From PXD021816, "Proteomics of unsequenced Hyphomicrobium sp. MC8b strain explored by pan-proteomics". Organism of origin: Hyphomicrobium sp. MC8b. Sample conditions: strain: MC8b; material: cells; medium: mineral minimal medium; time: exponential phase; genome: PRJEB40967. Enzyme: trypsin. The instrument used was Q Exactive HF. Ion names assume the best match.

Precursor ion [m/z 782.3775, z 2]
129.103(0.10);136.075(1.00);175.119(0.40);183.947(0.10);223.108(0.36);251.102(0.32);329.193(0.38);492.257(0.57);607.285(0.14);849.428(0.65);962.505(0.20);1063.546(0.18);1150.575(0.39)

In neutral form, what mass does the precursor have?
Take the m/z, subtract 1.00728, multiply what remains by 2, and you get 1562.740 Da.

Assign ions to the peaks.
175.12: y1 +R; 329.19: y3 +PG; 492.26: y4 +Y; 607.29: y5 +D; 849.43: y7 +NK; 962.51: y8 +I; 1063.55: y9 +T; 1150.58: y10 +S; 251.10: b2 +YS; 223.11: a2; 136.08: imm(Y)

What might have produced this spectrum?
YSYSTINKDYPGR
Estimated probability: 99%

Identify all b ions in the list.
b2.

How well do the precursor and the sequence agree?
Calculated m/z 782.3755 implies an error of +2.5 ppm.

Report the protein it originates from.
Microcin C transport system permease protein (SAMN04488557_0464, A0A1I7MVI4, Hyphomicrobium facile), residues 128 to 140.